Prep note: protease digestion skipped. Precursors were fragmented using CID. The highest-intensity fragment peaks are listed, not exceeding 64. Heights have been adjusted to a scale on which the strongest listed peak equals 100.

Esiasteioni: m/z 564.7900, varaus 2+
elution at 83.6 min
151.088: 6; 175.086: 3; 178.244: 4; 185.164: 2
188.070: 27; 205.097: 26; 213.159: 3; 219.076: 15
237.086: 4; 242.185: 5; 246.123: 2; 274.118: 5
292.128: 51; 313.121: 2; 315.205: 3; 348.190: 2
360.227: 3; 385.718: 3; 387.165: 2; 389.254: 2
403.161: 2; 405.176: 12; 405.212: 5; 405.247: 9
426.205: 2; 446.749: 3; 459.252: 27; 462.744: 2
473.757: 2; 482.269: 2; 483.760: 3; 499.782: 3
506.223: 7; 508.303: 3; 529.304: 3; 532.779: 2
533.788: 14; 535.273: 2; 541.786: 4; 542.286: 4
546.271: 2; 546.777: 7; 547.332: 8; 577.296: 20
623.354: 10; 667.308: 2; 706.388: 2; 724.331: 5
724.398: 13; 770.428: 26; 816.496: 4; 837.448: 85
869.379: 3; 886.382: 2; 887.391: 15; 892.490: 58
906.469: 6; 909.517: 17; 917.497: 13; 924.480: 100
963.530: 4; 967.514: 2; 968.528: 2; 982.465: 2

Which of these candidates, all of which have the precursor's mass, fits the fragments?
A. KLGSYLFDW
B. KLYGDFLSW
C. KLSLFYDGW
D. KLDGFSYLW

Candidate B, KLYGDFLSW. How many b and y ions match? 5 for A, 12 for B, 5 for C and 5 for D.

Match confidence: 0.99
Peak annotations:
y(1): 205.097
y(2): 292.128
y(3): 405.212
y(5): 667.308
y(6): 724.331
y(7): 887.391
b(2): 242.185
b(3): 405.247
b(5): 577.296
b(7): 837.448
b(8): 924.480
b(8)++: 462.744
y(2)-H2O: 274.118
y(7)-H2O: 869.379
y(8)-H2O: 982.465
b(8)-H2O: 906.469
internal-FLS: 348.190
Probably co-isolated: KIFNSILM(+15.99)F/2 at m/z 564.81, with y(2) 313.121, b(3) 389.254, y(3) 426.205, b(7) 816.496, b(8) 963.530